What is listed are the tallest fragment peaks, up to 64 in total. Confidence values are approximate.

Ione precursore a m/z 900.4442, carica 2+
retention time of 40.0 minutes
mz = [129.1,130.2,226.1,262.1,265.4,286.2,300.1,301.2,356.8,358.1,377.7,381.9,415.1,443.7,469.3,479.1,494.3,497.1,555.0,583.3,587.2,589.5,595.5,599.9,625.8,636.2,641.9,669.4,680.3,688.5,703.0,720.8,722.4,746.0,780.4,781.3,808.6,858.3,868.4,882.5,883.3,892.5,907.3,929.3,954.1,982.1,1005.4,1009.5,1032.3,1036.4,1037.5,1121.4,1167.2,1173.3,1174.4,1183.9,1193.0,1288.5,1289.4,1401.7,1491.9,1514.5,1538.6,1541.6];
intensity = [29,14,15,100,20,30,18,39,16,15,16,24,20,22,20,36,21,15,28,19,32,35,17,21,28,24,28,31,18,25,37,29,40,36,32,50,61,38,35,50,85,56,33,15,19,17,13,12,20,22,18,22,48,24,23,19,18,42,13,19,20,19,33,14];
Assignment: ALTLLDHEQVSSEDSR [very high]
PTMs: none; Formula: C74H122N22O30; Calculated monoisotopic mass: 1798.8697 Da; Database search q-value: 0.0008; Order taken from the database: A1-L2, Q9-V10, S11-D14, S15-R16
Ions assigned:
ion	m/z
y2 +SR	262.1
y6	680.3
y8 +QV	907.3
y9 +E	1036.4
y10 +H	1173.3
y10++	587.2
y11 +D	1288.5
y12 +L	1401.7
y13 +L	1514.5
y14++ +T	808.6
b3 +ALT	286.2
b14	1538.6
b5-H2O	494.3
y9 iso1	1037.5
y10 iso1	1174.4
y11 iso1	1289.4

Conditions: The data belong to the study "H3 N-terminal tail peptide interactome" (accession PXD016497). Sample organism: Xenopus laevis. Recorded for this sample: material: egg extract; extract: biotinylated H3.3 N-terminal tail peptide pull-down, streptavidin beads. The sample was digested using trypsin. Acquisition details: instrument Orbitrap Fusion, fragmentation HCD. Fragment tolerance: 0.5 m/z.